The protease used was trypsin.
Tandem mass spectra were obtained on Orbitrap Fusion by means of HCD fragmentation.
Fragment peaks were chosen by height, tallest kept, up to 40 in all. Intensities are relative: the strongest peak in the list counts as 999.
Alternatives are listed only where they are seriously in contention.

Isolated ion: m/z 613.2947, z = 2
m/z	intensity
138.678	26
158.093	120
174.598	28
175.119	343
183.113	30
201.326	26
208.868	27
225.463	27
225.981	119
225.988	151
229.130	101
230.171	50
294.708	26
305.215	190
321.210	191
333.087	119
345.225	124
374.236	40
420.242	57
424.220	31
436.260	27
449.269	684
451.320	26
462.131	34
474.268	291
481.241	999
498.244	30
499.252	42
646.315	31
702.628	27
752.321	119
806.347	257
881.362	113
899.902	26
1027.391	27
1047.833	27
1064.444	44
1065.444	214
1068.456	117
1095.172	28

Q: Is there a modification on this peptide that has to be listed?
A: Yes, the peptide is modified: a TMTpro tag on the N-terminus and carbamidomethylation on C2.

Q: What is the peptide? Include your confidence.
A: [TMTpro]-DC[Carbamidomethyl]GDEVAR 0.98

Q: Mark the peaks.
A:
- 175.119: y1
- 474.268: y4
- 806.347: y7
- 305.215: intact tag
- 345.225: y3
- 158.093: y1-NH3
- 752.321: b4
- 333.087: internal C[Carbamidomethyl]GD
- 881.362: b5
- 229.130: y2-NH3
- 420.242: b1
- 462.131: internal C[Carbamidomethyl]GDE
- 646.315: y6

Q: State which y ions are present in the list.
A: y1, y3, y4, y6 and y7.

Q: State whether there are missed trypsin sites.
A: No, none.

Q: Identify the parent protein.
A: Mitochondrial amidoxime reducing component 2 (Mtarc2, O88994), residues 159 to 166.